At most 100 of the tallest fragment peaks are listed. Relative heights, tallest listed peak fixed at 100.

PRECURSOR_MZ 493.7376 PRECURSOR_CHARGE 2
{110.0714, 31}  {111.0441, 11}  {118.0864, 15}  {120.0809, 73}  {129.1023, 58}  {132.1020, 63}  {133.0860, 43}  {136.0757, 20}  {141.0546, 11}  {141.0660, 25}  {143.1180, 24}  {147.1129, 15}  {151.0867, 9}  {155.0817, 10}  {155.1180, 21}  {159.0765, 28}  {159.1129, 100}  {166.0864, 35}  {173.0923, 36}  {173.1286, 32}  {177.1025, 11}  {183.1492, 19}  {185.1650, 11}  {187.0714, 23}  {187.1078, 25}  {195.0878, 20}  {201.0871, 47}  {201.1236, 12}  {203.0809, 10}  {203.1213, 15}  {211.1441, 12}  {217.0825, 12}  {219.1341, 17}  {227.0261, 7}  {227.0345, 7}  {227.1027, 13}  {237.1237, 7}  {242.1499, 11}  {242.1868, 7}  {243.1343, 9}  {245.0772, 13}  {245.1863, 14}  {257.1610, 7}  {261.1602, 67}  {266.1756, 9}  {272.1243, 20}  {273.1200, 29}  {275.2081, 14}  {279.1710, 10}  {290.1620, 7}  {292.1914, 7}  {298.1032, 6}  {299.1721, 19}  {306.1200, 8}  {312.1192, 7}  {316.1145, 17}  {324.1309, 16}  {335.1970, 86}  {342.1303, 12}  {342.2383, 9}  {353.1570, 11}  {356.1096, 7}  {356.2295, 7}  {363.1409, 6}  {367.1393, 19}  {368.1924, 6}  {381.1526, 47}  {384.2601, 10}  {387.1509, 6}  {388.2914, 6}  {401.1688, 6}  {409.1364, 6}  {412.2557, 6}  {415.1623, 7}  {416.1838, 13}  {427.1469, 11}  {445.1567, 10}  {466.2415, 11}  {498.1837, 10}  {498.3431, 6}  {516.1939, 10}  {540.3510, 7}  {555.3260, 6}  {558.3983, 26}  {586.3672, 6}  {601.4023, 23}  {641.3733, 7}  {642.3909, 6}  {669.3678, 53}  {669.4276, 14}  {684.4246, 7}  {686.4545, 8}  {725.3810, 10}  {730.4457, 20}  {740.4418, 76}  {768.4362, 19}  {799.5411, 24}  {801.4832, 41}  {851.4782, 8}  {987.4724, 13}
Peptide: AEAEDEPLL (90%)
Precursor error: +0.2 ppm; Share of listed intensity explained: 11%; Bonds covered: 7 of 8; Source protein: Low-density lipoprotein receptor-related protein 10 (LRP10, Q7Z4F1); Species: Homo sapiens
Peak identities: y1 132.1020, y2 245.1863, y3 342.2383, b2 201.0871, b3 272.1243, b4 401.1688, b5 516.1939, b5-H2O 498.1837, a2 173.0923
Another precursor seems to contribute: SVLQGLLKK (2+), giving y1 147.1129, b2 187.1078, y2 275.2081, y3 388.2914, y5 558.3983, y6 686.4545, y7 799.5411

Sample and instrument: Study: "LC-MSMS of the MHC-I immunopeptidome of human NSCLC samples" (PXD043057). The sample material stems from Homo sapiens. Experimental condition: material: lung tumor tissue; clinical group: non-small cell lung carcinoma; extract: MHC class I immunoprecipitation (W6/32), eluted peptides. Enzyme: none (no digestion step). The instrument used was orbitrap.